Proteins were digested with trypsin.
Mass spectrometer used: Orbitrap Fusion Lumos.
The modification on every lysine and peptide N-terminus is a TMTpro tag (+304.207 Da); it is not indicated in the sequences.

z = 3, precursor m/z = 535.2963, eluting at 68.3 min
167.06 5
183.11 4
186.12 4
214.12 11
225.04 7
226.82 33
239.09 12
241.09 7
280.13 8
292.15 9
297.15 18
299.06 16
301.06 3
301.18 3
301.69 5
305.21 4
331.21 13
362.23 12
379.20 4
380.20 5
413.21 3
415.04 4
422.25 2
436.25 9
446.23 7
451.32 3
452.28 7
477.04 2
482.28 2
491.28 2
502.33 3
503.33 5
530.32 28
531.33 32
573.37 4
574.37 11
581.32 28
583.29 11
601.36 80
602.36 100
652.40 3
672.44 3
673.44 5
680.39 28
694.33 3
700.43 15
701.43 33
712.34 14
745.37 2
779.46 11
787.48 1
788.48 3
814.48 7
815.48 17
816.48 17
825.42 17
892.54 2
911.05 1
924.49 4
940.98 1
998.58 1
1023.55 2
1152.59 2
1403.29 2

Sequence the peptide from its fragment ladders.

The precursor appears at m/z 535.2963 with charge 3+; its neutral mass is 1602.867 Da.

y ions, from the C-terminus, starting at water plus a proton (19.018):
y 331.21: +312.19 = possibly R + R
y 446.23: +115.02 = possibly D
y 583.29: +137.06 = H
y 712.34: +129.05 = E
y 825.42: +113.08 = L/I
y 924.49: +99.07 = V
y 1023.55: +99.06 = V
y 1152.59: +129.04 = E
Last y ion to MH+: 451.28 = F with the terminal +304.21

b series read N-terminus first; origin at a proton (1.007):
b1 452.28: +451.27 = F with the terminal +304.21
b2 581.32: +129.04 = E
b3 680.39: +99.07 = V
b4 779.46: +99.07 = V
b5 892.54: +113.08 = L/I

From these steps alone: FEVVLEH<115.02><312.19>. Read L as L or I.

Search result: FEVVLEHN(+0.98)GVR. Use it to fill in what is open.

N(+0.98) accounts for the 115.02 gap (calc. 115.027).
GVR accounts for the 312.19 gap (calc. 312.191).
The whole peptide comes to 1602.869 Da, against 1602.867 measured.

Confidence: 99%
Peak annotations: 331.21: y3 +GVR; 446.23: y4 +N(+0.98); 583.29: y5 +H; 292.15: y5 2+; 712.34: y6 +E; 825.42: y7 +L; 413.21: y7 2+; 924.49: y8 +V; 1023.55: y9 +V; 1152.59: y10 +E; 452.28: b1 +F; 581.32: b2 +E; 680.39: b3 +V; 779.46: b4 +V; 892.54: b5 +L; 694.33: y6-H2O; 652.40: a3; 305.21: tag ion